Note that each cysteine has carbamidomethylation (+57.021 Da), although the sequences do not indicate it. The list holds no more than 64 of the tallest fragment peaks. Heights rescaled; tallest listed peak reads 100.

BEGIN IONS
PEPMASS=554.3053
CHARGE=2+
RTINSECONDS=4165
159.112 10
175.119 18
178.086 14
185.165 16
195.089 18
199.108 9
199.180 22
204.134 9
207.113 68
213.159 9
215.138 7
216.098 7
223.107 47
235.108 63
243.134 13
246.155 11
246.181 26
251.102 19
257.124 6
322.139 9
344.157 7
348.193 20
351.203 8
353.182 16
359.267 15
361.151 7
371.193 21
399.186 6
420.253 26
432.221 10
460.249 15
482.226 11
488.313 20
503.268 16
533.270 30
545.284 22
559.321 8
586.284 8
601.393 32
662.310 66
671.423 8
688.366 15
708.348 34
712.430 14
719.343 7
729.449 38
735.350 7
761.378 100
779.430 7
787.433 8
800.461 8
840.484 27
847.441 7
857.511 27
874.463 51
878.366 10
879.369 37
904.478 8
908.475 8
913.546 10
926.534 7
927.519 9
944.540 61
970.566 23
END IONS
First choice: YSQQLEIVK (confidence 99%)
Modified residues: none; Elemental formula: C50H82N12O16; Calculated monoisotopic mass: 1106.5972 Da; Error: -1.0 ppm; Bonds covered: 7 of 8; Protein: Ferritin/DPS domain-containing protein (aq_331, O66666); Neutral mass: 1106.596 Da; Peptide ends: one end was not made by the enzyme; Stretches of unproven order: V8-K9
Matched peaks: 246.181 y2; 359.267 y3; 488.313 y4; 601.393 y5; 729.449 y6; 857.511 y7; 944.540 y8; 251.102 b2; 712.430 y6-NH3; 840.484 y7-NH3; 420.253 y7-H2O^2; 926.534 y8-H2O; 927.519 y8-NH3; 361.151 b3-H2O; 223.107 a2; 344.157 int. SQQ; 353.182 int. QLE-H2O; 371.193 int. QLE

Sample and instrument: Sample source (organism): Aquifex aeolicus. Sample conditions: strain: VF5; material: cells; medium: SME mineral medium with thiosulfate under H2/CO2; time: late exponential phase; extract: total protein extract (5% SDS), S-Trap digestion. For digestion, trypsin was used. Instrument = Q Exactive; fragmentation = HCD.